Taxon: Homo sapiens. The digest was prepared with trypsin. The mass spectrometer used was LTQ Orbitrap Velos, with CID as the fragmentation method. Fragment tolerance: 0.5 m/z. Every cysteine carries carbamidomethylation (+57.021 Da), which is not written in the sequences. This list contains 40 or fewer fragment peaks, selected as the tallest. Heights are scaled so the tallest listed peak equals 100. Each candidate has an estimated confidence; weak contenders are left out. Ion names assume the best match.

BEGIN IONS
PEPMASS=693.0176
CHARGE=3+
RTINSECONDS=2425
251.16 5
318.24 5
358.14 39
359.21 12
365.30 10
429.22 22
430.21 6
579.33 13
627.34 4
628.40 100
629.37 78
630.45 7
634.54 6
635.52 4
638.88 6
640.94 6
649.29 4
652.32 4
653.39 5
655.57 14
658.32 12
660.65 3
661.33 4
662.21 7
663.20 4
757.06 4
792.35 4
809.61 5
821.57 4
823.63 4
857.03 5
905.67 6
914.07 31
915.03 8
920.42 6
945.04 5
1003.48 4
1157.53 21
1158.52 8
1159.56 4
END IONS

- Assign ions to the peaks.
  y15^2+ (914.07); y3-H2O or y10^3+ (429.22); y9 (1157.53); y16^3+ (655.57); y9^2+ (579.33); b3 (365.30); y9 isotope (1158.52); b6-NH3 (662.21); b8 (920.42); y14^2+ (857.03); b2 (251.16); y2 (318.24); y13^2+ (821.57); b7 (792.35); y7 (1003.48); b6-H2O (661.33); b6-NH3 isotope (663.20); y12^2+ (757.06)

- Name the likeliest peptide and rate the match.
  1) IHNAENIQPGEQK(+8.01)YEYK(+8.01) | 0.99

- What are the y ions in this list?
  y2, y7, y9, y12, y13, y14, y15 and y16.

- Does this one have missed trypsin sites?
  The peptide contains none.

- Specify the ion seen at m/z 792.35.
  The peak at m/z 792.35 comes from b7, that is, the first 7 residues (IHNAENI), charge 1+.